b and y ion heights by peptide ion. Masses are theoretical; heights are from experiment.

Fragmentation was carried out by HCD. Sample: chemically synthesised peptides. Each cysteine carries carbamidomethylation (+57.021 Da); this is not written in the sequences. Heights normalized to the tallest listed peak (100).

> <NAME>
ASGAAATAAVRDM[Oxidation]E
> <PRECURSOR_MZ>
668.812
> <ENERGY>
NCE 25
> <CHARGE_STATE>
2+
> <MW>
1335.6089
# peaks
> 148.060 <1> "y1"
> 159.076 <6> "b2"
> 216.098 <16> "b3"
> 287.135 <51> "b4"
> 295.096 <5> "y2"
> 358.172 <61> "b5"
> 410.123 <10> "y3"
> 429.209 <41> "b6"
> 454.711 <2> "y8(2+)"
> 490.229 <2> "y9(2+)"
> 521.767 <1> "b12(2+)"
> 525.748 <3> "y10(2+)"
> 530.257 <19> "b7"
> 561.266 <2> "y11(2+)"
> 566.224 <45> "y4"
> 589.777 <6> "y12(2+)"
> 595.285 <7> "b13(2+)"
> 601.294 <20> "b8"
> 633.293 <3> "y13(2+)"
> 665.292 <39> "y5"
> 672.331 <15> "b9"
> 736.329 <65> "y6"
> 771.400 <8> "b10"
> 807.367 <71> "y7"
> 908.414 <100> "y8"
> 927.501 <9> "b11"
> 979.451 <74> "y9"
> 1042.528 <2> "b12"
> 1050.488 <41> "y10"
> 1121.526 <2> "y11"
> 1178.547 <4> "y12"

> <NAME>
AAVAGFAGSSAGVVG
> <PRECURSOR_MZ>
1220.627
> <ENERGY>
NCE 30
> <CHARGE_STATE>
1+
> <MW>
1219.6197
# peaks
> 175.108 <12> "y2"
> 242.150 <27> "b3"
> 313.187 <12> "b4"
> 370.208 <31> "b5"
> 517.277 <100> "b6"
> 588.314 <62> "b7"
> 645.336 <45> "b8"
> 732.367 <36> "b9"
> 819.400 <25> "b10"
> 890.437 <16> "b11"
> 947.458 <43> "b12"
> 1046.526 <19> "b13"

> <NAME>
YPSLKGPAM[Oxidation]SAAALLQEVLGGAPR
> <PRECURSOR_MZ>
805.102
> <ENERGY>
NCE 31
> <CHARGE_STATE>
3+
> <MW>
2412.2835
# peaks
> 175.119 <15> "y1"
> 261.123 <7> "b2"
> 272.172 <40> "y2"
> 343.209 <12> "y3"
> 348.155 <8> "b3"
> 400.230 <29> "y4"
> 457.252 <100> "y5"
> 461.239 <9> "b4"
> 524.760 <5> "b10(2+)"
> 560.279 <17> "b11(2+)"
> 570.336 <61> "y6"
> 589.334 <11> "b5"
> 595.797 <36> "b12(2+)"
> 631.316 <44> "b13(2+)"
> 669.404 <55> "y7"
> 687.858 <16> "b14(2+)"
> 744.400 <8> "b15(2+)"
> 798.447 <68> "y8"
> 800.430 <6> "y16(2+)"
> 808.429 <4> "b16(2+)"
> 814.446 <4> "b8"
> 872.951 <10> "b17(2+)"
> 926.505 <91> "y9"
> 961.481 <7> "b9"
> 1007.538 <4> "b20(2+)"
> 1033.575 <6> "y21(2+)"
> 1039.589 <62> "y10"
> 1048.513 <3> "b10"
> 1152.674 <23> "y11"
> 1190.587 <7> "b12"
> 1223.711 <12> "y12"
> 1261.625 <8> "b13"
> 1294.748 <11> "y13"
> 1374.709 <9> "b14"
> 1487.793 <6> "b15"